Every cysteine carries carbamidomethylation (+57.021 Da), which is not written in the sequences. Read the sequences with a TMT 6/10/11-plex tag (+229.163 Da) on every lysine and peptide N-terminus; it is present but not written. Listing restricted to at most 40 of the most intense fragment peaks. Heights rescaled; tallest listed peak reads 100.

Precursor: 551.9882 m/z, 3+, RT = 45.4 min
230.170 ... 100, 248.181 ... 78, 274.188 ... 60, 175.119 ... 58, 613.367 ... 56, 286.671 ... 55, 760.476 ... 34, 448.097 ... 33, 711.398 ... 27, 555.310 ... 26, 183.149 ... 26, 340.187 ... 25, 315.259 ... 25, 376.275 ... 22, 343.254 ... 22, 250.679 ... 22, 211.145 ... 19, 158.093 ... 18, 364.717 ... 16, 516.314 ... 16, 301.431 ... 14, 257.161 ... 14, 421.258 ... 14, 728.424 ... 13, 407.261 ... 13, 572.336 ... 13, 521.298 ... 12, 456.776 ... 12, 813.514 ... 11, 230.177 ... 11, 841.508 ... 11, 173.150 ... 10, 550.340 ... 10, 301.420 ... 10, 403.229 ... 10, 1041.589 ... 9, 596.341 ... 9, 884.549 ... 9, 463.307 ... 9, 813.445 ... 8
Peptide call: RADVGLAEPLEVR [0.99]
Chemical formula: C69[13C]4H125N20[15N]O22
Calculated mass: 1652.9413 Da
Precursor error: +0.9 ppm
Bond coverage: 9 of 12
Organism: Mus musculus
Interpreted peaks: [(158.093, "y_1-NH3"), (175.119, "y_1"), (183.149, "PL-CO internal"), (211.145, "PL internal"), (230.170, "cleaved tag"), (257.161, "y_2-NH3"), (274.188, "y_2"), (286.671, "b_3^2"), (340.187, "EPL internal"), (364.717, "b_5^2"), (403.229, "y_3"), (421.258, "b_6^2"), (456.776, "b_7^2"), (516.314, "y_4"), (521.298, "b_8^2"), (555.310, "b_3-NH3"), (572.336, "b_3"), (596.341, "y_5-NH3"), (613.367, "y_5"), (711.398, "b_5-NH3"), (728.424, "b_5"), (813.445, "y_7"), (813.514, "a_6"), (841.508, "b_6"), (1041.589, "b_8")]

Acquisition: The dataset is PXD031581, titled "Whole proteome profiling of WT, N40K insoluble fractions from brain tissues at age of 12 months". Taxon: Mus musculus. Insoluble proteome of hippocampus from 12-month-old wild-type and N40K transgenic mice (splicing-related Alzheimer's disease model) was profiled to find protein changes in insoluble fractions. Samples were TMT-multiplexed and fractionated by basic pH reverse-phase chromatography before LC-MS/MS. Conditions of this sample: run type: fraction series; material: hippocampus; time: 12 months of age; extract: RIPA-insoluble fraction (8 M urea, 2% SDS); tmt mix: wild type and N40K transgenic; fraction: 33. The peptides come from proteins digested with trypsin. Acquisition details: instrument Q Exactive HF, fragmentation HCD.